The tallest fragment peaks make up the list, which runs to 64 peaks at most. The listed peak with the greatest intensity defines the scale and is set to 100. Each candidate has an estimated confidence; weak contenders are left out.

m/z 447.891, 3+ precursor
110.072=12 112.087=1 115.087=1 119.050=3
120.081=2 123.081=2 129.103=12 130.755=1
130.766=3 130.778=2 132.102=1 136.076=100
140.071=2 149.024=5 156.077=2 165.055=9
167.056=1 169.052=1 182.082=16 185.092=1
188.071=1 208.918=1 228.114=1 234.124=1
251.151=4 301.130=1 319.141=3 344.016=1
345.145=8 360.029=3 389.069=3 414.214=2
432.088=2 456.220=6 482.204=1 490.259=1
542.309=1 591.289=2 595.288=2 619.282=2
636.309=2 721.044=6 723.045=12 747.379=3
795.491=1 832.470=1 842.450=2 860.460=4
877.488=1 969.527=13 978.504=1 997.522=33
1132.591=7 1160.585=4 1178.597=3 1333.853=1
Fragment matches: 182.082: y1 +Y, 345.145: y2 +Y, 482.204: y3 +H, 595.288: y4 +L, 456.220: b4, 619.282: b5 +Y, 747.379: b6 +K, 860.460: b7 +L, 997.522: b8 +H, 1160.585: b9 +Y, 842.450: b7-H2O, 490.259: b8-H2O 2+, 185.092: a2, 591.289: a5, 832.470: a7, 969.527: a8, 1132.591: a9, 251.151: int LH, 301.130: int HY, 414.214: int LHY, 542.309: int YKLH, 110.072: immonium H, 112.087: immonium R-NH3, 136.076: immonium Y
Likeliest peptide: (pyro)-QTSRYKLHYY (99%)
PTMs: cyclisation to pyroglutamate on the N-terminus
Chemical formula: C63H88N16O17
Theoretical neutral mass: 1340.6513 Da
Backbone bonds with an ion: 6 of 9
Organism: Homo sapiens
Stretches of unproven order: Q1-R4

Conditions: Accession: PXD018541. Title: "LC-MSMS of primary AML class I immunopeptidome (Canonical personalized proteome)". organism=Homo sapiens. The sample: material: leukemic blasts; clinical group: acute myeloid leukemia; extract: MHC class I peptides. The workflow contained no protease digestion step. The mass spectrometer used for acquisition was Q Exactive HF.